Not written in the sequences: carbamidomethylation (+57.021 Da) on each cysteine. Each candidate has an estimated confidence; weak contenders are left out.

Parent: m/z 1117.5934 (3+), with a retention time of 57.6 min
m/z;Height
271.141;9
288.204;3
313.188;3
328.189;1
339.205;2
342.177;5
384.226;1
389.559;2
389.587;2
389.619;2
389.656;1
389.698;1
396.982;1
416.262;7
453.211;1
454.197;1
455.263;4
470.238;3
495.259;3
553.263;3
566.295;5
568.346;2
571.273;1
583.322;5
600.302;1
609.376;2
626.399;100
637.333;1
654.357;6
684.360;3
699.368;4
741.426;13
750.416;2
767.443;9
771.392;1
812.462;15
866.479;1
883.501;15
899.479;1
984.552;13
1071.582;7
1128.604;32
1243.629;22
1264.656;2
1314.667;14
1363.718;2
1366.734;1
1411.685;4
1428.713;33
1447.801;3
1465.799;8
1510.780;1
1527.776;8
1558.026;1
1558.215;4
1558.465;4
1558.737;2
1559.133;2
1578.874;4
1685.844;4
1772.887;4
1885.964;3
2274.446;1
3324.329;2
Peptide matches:
* AQAAQIALKPDTGTVLSGTVNADGSTAADPIQLR [99%]
Modifications: none
Elemental formula: C142H240N42O51
Calculated monoisotopic mass: 3349.7478 Da
Precursor mass error: +3.2 ppm
Share of listed intensity explained: 86%
Bond coverage: 23 of 33
Residues whose order the peaks leave open: A1-A3, K9-T14, G18-T19, P30-I31, L33-R34
Annotation: b3 at 271.141 | y2 at 288.204 | AQI internal at 313.188 | PIQ internal at 339.205 | b4 at 342.177 | AAQI internal at 384.226 | y3 at 416.262 | b5-NH3 at 453.211 | b5 at 470.238 | b6-NH3 at 566.295 | PDTGTV internal at 571.273 | b6 at 583.322 | y5-NH3 at 609.376 | y5 at 626.399 | b7-NH3 at 637.333 | b7 at 654.357 | y6 at 741.426 | b8-NH3 at 750.416 | b8 at 767.443 | y7 at 812.462 | y8-NH3 at 866.479 | y8 at 883.501 | y9 at 984.552 | y10 at 1071.582 | y11 at 1128.604 | y12 at 1243.629 | y13 at 1314.667 | b14 at 1366.734 | y14 at 1428.713 | b15-H2O at 1447.801 | b15 at 1465.799 | y15 at 1527.776 | b16 at 1578.874 | y17 at 1685.844 | y18 at 1772.887 | y19 at 1885.964

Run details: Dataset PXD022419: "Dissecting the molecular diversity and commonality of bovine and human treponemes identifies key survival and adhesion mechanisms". Digestion was done with trypsin. The measurements were made on Q Exactive.